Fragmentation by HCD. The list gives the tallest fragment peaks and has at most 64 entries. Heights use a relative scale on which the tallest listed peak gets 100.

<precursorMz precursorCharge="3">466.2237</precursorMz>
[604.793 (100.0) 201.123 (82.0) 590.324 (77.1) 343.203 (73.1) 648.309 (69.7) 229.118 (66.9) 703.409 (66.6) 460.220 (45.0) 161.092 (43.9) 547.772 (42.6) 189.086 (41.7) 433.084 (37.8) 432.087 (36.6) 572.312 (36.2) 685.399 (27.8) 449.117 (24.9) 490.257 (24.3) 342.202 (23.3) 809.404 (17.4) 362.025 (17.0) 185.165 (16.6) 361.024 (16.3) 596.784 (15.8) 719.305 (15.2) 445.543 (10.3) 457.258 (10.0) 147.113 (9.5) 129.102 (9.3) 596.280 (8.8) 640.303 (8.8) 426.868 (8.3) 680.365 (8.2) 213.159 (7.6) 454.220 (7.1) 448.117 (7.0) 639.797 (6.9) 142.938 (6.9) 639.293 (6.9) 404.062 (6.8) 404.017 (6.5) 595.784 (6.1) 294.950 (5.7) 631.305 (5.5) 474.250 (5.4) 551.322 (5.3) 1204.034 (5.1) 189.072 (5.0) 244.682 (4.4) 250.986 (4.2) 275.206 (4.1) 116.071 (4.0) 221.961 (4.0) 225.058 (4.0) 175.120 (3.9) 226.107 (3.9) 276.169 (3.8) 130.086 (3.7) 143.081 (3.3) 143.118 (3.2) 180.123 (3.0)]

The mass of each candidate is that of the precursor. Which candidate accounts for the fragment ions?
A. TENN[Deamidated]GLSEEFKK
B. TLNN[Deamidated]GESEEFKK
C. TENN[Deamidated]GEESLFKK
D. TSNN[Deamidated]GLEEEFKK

Answer: D
b and y ions that find a matching peak: 5 for A, 5 for B, 3 for C and 10 for D.

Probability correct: 0.98
Fragment annotation:
ion	m/z
y1-H2O	129.102
y1-NH3	130.086
y1	147.113
a2	161.092
b2	189.086
y2	275.206
prec-H2O+++	460.220
y8++	490.257
y9++	547.772
y4	551.322
y10-H2O++	595.784
y10-NH3++	596.280
y10++	604.793
y11-NH3++	639.797
y11-NH3++ isotope	640.303
y11++	648.309
y5	680.365
y6	809.404